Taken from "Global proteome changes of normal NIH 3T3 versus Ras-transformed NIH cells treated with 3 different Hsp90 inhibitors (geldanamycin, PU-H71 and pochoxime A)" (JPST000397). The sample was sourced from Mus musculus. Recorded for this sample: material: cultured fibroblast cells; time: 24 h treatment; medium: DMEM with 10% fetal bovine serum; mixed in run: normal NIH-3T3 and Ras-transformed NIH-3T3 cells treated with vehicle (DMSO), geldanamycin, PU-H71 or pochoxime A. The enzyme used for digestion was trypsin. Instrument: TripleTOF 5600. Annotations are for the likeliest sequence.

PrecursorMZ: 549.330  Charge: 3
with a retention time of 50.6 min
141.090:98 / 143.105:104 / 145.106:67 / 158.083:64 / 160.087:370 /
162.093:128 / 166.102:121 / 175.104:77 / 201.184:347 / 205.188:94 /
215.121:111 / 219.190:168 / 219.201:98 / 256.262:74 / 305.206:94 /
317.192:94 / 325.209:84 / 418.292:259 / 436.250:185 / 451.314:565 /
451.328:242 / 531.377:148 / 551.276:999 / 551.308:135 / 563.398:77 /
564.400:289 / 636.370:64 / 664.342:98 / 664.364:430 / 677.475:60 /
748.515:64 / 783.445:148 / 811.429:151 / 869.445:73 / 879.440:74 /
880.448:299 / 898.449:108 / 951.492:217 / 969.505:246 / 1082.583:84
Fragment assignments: {"y(1) +K[+304.2054]": 451.314, "y(2) +I": 564.400, "y(3) +L": 677.475, "y(4) +A": 748.515, "b(1) +[+304.2054]-M": 436.250, "b(2) +D": 551.276, "b(3) +L": 664.364, "b(4) +F": 811.429, "b(5) +S": 898.449, "b(6) +A": 969.505, "b(7) +L": 1082.583, "b(5)-18": 880.448, "b(6)-18": 951.492, "a(3)": 636.370}
Interpretation: [+304.2054]-MDLFSALIK[+304.2054] - very strong, 99%
Modified residues: an iTRAQ 8-plex tag on the N-terminus and an iTRAQ 8-plex tag on K9 | Bonds covered: 8 of 8 | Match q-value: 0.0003 | Neutral mass: 1644.968 Da | Order taken from the database: none